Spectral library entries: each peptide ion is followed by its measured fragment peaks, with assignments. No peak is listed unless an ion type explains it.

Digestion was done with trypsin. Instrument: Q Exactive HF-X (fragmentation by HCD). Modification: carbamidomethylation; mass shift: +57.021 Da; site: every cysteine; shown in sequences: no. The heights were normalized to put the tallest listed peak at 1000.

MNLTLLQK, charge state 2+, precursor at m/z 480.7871
```
829.525=271 (y(7))
812.505=126 (y(7)-NH3)
715.481=445 (y(6))
602.396=472 (y(5))
501.347=285 (y(4))
443.202=51 (b(4)-NH3)
388.261=245 (y(3))
359.179=68 (b(3))
328.228=94 (internal-LTL)
310.218=91 (internal-LTL-H2O)
275.175=263 (y(2))
258.148=211 (y(2)-NH3)
257.164=127 (y(2)-H2O)
246.094=665 (b(2))
242.153=104 (internal-LQ)
229.067=208 (b(2)-NH3)
228.138=55 (internal-NL)
218.100=70 (a(2))
215.142=164 (internal-LT)
200.142=74 (internal-NL-CO)
187.147=54 (internal-LT-CO)
147.115=193 (y(1))
130.088=87 (y(1)-NH3)
129.104=152 (y(1)-H2O)
104.055=1000 (imm(M))
101.073=67 (imm(Q))
```
Probability: 99%

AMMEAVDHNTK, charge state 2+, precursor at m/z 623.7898
```
1044.490=262 (y(9))
913.446=194 (y(8))
784.399=239 (y(7))
713.374=142 (y(6))
588.272=91 (y(10)++)
522.749=184 (y(9)++)
499.271=152 (y(4))
248.164=615 (y(2))
230.153=213 (y(2)-H2O)
203.088=283 (b(2))
175.093=320 (a(2))
147.115=1000 (y(1))
130.088=518 (y(1)-NH3)
129.104=995 (y(1)-H2O)
104.054=105 (imm(M))
```
Probability: 99%

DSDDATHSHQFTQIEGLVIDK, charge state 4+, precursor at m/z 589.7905
```
773.451=552 (y(7))
755.445=206 (y(7)-H2O)
735.808=672 (b(13)++)
726.802=521 (b(13)-H2O++)
671.779=292 (b(12)++)
662.771=594 (b(12)-H2O++)
644.408=1000 (y(6))
621.251=292 (b(11)++)
547.717=278 (b(10)++)
474.300=520 (y(4))
375.229=744 (y(3))
300.159=371 (internal-IEG)
270.184=272 (internal-GLV)
262.144=523 (y(2))
244.134=256 (y(2)-H2O)
203.069=206 (b(2))
175.074=373 (a(2))
147.115=365 (y(1))
129.104=450 (y(1)-H2O)
120.083=423 (imm(F))
110.073=204 (imm(H))
102.057=518 (imm(E))
101.073=298 (imm(Q))
```
Probability: 99%

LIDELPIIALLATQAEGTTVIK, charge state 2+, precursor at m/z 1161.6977
```
1739.056=629 (y(17))
1528.915=153 (y(15))
1415.828=352 (y(14))
1344.791=265 (y(13))
1231.705=365 (y(12))
1118.622=588 (y(11))
1091.686=112 (b(10))
1047.582=354 (y(10))
978.599=213 (b(9))
946.537=132 (y(9))
907.561=72 (b(8))
818.472=227 (y(8))
794.474=196 (b(7))
747.436=135 (y(7))
681.391=170 (b(6))
621.442=168 (internal-PIIALL)
618.391=209 (y(6))
584.339=303 (b(5))
566.324=56 (b(5)-H2O)
556.343=230 (a(5))
471.252=1000 (b(4))
460.320=109 (y(4))
443.257=175 (a(4))
437.320=69 (internal-LPII)
395.271=174 (internal-PIIA)
359.270=54 (y(3))
358.165=660 (internal-IDE)
342.207=205 (b(3))
324.233=180 (internal-LPI)
260.200=103 (y(2))
245.080=235 (internal-DE)
243.137=57 (internal-EL)
229.122=53 (internal-ID)
227.179=179 (b(2))
211.147=143 (internal-LP)
199.183=175 (a(2))
183.152=92 (internal-LP-CO)
147.115=60 (y(1))
```
Probability: 99%

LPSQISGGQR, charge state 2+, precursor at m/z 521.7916
```
929.495=213 (y(9))
832.439=760 (y(8))
745.406=238 (y(7))
740.405=108 (b(8))
617.346=471 (y(6))
504.260=696 (y(5))
465.251=1000 (y(9)++)
456.739=98 (y(9)-NH3++)
426.241=168 (b(4))
417.227=174 (y(4))
313.155=192 (internal-PSQ)
298.178=78 (b(3))
295.144=114 (internal-PSQ-H2O)
211.147=219 (b(2))
183.152=349 (a(2))
175.121=177 (y(1))
101.073=166 (imm(Q))
```
Probability: 99%

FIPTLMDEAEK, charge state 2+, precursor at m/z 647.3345
```
1033.500=559 (y(9))
936.447=320 (y(8))
835.396=351 (y(7))
722.313=204 (y(6))
517.255=807 (y(9)++)
261.164=174 (b(2))
233.168=850 (a(2))
147.115=227 (y(1))
129.104=351 (y(1)-H2O)
120.083=1000 (imm(F))
102.057=224 (imm(E))
```
Probability: 99%